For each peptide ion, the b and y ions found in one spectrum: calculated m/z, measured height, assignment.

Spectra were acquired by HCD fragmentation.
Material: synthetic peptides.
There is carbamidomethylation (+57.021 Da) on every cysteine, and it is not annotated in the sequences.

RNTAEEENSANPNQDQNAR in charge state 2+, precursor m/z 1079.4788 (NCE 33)
    m/z 175.119; intensity 265; label y1
    m/z 488.258; intensity 999; label y4
    m/z 572.279; intensity 182; label b5
    m/z 603.284; intensity 95; label y5
    m/z 701.321; intensity 118; label b6
    m/z 830.364; intensity 135; label b7
    m/z 942.439; intensity 317; label y8
    m/z 1056.482; intensity 94; label y9
    m/z 1102.476; intensity 113; label b10
    m/z 1127.519; intensity 109; label y10
    m/z 1214.551; intensity 117; label y11
    m/z 1216.519; intensity 298; label b11
    m/z 1328.594; intensity 82; label y12
    m/z 1457.636; intensity 86; label y13
    m/z 1586.679; intensity 120; label y14
    m/z 1670.700; intensity 350; label b15

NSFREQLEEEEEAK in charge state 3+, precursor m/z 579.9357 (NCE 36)
    m/z 147.113; intensity 999; label y1
    m/z 202.082; intensity 77; label b2
    m/z 218.150; intensity 520; label y2
    m/z 347.193; intensity 197; label y3
    m/z 476.235; intensity 170; label y4
    m/z 605.278; intensity 243; label y5
    m/z 617.278; intensity 72; label y10^2
    m/z 634.294; intensity 79; label b5
    m/z 734.320; intensity 493; label y6
    m/z 762.353; intensity 417; label b6
    m/z 768.862; intensity 145; label y12^2
    m/z 863.363; intensity 288; label y7
    m/z 875.437; intensity 180; label b7

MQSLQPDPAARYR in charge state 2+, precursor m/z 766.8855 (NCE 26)
    m/z 175.119; intensity 19; label y1
    m/z 260.106; intensity 66; label b2
    m/z 347.138; intensity 22; label b3
    m/z 367.209; intensity 151; label y6^2
    m/z 460.222; intensity 27; label b4
    m/z 473.249; intensity 16; label y8^2
    m/z 588.281; intensity 238; label b5
    m/z 637.336; intensity 58; label y11^2
    m/z 733.410; intensity 999; label y6
    m/z 800.361; intensity 301; label b7
    m/z 945.490; intensity 86; label y8
    m/z 1073.549; intensity 19; label y9

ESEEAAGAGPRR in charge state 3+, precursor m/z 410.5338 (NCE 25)
    m/z 175.119; intensity 30; label y1
    m/z 217.082; intensity 46; label b2
    m/z 243.151; intensity 37; label y4^2
    m/z 278.669; intensity 22; label y5^2
    m/z 307.180; intensity 268; label y6^2
    m/z 342.699; intensity 749; label y7^2
    m/z 346.124; intensity 12; label b3
    m/z 378.217; intensity 999; label y8^2
    m/z 442.738; intensity 793; label y9^2
    m/z 507.260; intensity 325; label y10^2
    m/z 550.776; intensity 172; label y11^2